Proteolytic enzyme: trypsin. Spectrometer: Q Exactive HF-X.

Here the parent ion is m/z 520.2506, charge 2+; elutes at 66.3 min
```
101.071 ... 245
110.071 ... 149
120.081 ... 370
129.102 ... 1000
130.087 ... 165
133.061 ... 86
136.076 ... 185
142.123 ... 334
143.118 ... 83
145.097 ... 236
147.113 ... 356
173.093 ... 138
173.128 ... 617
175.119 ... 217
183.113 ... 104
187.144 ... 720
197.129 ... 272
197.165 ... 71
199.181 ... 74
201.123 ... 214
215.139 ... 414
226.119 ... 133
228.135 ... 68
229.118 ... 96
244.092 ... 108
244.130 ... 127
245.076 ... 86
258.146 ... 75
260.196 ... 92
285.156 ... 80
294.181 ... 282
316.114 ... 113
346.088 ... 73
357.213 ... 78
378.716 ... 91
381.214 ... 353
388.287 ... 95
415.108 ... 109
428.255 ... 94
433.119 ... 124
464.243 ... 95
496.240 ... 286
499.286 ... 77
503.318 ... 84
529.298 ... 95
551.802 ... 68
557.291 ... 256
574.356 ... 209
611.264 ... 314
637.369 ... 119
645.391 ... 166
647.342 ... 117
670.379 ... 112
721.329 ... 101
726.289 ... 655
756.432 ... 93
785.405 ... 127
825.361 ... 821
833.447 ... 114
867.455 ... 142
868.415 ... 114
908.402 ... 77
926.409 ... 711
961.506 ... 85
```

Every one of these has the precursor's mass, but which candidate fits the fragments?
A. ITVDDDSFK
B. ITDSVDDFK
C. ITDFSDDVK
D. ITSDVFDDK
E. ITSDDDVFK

It is A, ITVDDDSFK. How many b and y ions match? 9 for A, 5 for B, 4 for C, 4 for D and 5 for E.

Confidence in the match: 0.99
Fragment ions: imm F (120.08), y(1)-H2O (129.10), y(1)-NH3 (130.09), y(1) (147.11), internal TV-CO (173.13), internal TV-H2O (183.11), a(2) (187.14), b(2)-H2O (197.13), internal TV (201.12), b(2) (215.14), y(2) (294.18), internal DDD (346.09), y(3) (381.21), internal DDDS (433.12), y(4) (496.24), y(5) (611.26), y(6) (726.29), y(7) (825.36), y(8)-H2O (908.40), y(8) (926.41)